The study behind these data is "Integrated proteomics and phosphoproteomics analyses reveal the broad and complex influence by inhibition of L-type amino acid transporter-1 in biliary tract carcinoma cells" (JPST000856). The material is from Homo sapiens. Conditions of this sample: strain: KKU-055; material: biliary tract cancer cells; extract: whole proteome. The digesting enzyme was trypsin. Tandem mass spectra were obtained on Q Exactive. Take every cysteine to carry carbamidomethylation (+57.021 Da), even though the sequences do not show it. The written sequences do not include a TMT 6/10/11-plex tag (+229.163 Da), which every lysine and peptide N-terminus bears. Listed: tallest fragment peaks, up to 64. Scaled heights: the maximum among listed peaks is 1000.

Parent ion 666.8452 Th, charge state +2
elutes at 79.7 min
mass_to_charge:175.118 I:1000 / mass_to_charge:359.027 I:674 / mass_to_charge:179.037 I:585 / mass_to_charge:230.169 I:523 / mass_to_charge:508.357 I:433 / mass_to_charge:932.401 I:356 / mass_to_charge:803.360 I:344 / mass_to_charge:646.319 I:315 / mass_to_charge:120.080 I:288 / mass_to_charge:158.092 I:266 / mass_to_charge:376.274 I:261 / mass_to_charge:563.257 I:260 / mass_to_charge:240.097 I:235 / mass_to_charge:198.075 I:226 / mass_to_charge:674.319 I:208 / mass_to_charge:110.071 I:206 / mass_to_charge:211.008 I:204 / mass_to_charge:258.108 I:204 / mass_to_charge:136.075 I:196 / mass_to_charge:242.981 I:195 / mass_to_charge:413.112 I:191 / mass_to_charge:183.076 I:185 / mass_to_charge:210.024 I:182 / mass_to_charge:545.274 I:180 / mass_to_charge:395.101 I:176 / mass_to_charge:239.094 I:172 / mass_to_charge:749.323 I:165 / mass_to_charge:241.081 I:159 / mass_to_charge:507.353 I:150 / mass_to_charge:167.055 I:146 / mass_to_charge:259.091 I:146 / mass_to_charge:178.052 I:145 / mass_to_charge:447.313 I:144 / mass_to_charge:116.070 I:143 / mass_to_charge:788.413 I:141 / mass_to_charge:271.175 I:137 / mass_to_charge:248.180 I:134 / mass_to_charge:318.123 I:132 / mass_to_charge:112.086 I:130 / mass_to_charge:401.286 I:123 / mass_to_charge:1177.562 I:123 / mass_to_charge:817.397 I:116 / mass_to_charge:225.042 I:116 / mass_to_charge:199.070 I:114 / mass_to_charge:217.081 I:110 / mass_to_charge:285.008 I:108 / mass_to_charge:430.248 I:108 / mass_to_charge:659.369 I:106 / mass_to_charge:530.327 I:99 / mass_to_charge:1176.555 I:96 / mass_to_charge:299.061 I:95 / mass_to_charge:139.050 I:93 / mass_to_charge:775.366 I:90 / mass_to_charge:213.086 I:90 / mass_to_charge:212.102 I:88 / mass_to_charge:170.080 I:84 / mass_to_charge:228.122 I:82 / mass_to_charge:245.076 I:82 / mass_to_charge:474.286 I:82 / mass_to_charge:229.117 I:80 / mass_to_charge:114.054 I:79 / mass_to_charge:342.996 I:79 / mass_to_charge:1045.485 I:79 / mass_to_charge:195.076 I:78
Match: AEDEEELLR
Estimated confidence: 0.99
Modified residues: only the fixed ones
Chemical formula: C53[13C]4H94N13[15N]O22
Theoretical neutral mass: 1331.6772 Da
Precursor mass error: -1.0 ppm
Matched intensity: 34%
Backbone bonds with an ion: 7 of 8
Measured neutral mass: 1331.676 Da
Peak annotations:
* 112.086 = immonium R-NH3
* 158.092 = y1-NH3
* 175.118 = y1
* 230.169 = tag ion
* 271.175 = y2-NH3
* 401.286 = y3
* 430.248 = b2
* 530.327 = y4
* 545.274 = b3
* 646.319 = a4
* 659.369 = y5
* 674.319 = b4
* 775.366 = a5
* 788.413 = y6
* 803.360 = b5
* 932.401 = b6
* 1045.485 = b7